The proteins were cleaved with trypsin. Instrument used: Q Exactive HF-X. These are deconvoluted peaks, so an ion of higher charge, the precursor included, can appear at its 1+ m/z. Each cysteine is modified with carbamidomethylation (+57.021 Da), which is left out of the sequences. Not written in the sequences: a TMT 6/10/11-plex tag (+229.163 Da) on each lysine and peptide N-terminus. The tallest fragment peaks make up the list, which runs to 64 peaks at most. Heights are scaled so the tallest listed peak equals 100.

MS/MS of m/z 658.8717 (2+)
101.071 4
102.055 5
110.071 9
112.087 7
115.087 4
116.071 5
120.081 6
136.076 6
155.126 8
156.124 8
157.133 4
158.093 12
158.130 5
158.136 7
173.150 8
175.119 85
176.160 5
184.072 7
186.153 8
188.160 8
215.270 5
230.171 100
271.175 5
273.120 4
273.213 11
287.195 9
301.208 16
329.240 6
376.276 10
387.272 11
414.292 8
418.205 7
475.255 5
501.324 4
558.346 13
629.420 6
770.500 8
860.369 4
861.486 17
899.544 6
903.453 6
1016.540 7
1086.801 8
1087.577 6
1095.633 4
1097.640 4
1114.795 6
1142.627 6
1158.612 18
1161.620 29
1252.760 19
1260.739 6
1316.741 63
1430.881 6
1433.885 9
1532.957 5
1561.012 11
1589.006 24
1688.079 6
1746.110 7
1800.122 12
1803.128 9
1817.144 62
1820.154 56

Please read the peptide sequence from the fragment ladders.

The precursor sits at m/z 658.8717 with charge 2+, so the neutral mass is 1315.729 Da.

y ions in order from the C-terminus, measured from water plus a proton (19.018):
y1 175.119: +156.101 = R
y3 418.205: +243.086 = a gap (could be D + Q, or E + N, or G + W, in either order)
y? 903.453: +485.248 = residues left unassigned
y? 1016.540: +113.087 = L/I
Subtracting the last y ion from MH+: 300.20 = A with the terminal +229.16

b-ion ladder, read starting at the N-terminus, from a single proton (1.007):
b1 301.208: +300.201 = A with the terminal +229.16
b2 414.292: +113.084 = L/I
b3 501.324: +87.032 = S
b4 558.346: +57.022 = G
b6 770.500: +212.154 = a gap (could be L/I + V, in either order)
b7 899.544: +129.044 = E
b9 1142.627: +243.083 = a gap (could be D + Q, or E + N, or G + W, in either order)
From the final b ion to the whole peptide (MH+ minus water): 156.10 = R

These singly charged ions give only part of the sequence: ALSG<gap 212.154>E<gap 243.083>R. L stands for leucine or isoleucine, which have the same mass.

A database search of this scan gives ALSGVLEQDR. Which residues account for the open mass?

- VL: calculated 212.152, observed 212.154
- QD: calculated 243.086, observed 243.083
Whole peptide: calculated 1315.730 Da, measured 1315.729.

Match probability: 0.99
Labelled peaks: 101.071: imm Q, 102.055: imm E, 112.087: imm R-NH3, 158.093: y(1)-NH3, 175.119: y(1), 230.171: intact tag, 273.120: y(2)-NH3, 273.213: a(1), 301.208: b(1), 414.292: b(2), 418.205: y(3), 501.324: b(3), 558.346: b(4), 770.500: b(6), 899.544: b(7), 903.453: y(8), 1016.540: y(9), 1142.627: b(9), 1316.741: p